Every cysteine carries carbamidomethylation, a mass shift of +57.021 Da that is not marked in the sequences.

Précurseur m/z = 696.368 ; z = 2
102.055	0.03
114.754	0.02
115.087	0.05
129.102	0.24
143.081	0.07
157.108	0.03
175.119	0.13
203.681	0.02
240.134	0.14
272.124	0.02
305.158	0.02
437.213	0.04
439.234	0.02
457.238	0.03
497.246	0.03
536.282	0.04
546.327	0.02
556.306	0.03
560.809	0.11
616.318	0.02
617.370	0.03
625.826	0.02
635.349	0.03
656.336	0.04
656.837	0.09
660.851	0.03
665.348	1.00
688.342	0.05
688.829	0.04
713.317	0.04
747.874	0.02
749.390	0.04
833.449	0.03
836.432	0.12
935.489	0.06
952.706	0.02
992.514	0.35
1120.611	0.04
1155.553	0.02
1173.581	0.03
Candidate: AAEKGVSNVVFDR
Certainty: near certain
PTMs: none | Theoretical neutral mass: 1390.7205 Da | Explained intensity: 40% | Protein match: Large ribosomal subunit protein uL18 (rplR, A0ABM7DLF8) | Protein's organism: Bacillus atrophaeus | Neutral mass: 1390.721 Da
Assignments: Imm-E 102.055 | a2 115.087 | b2 143.081 | y1-H2O 157.108 | y1 175.119 | b3 272.124 | y3 437.213 | b5-H2O 439.234 | b5 457.238 | y4 536.282 | b6 556.306 | y10(2+) 560.809 | y11-H2O(2+) 616.318 | y5 635.349 | y12(2+) 660.851 | y6 749.390 | y7 836.432 | y8 935.489 | y9 992.514 | y10 1120.611

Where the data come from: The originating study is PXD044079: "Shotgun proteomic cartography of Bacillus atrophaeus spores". Source species: Bacillus atrophaeus ATCC 9372. The protease here was trypsin. Run on Q Exactive HF.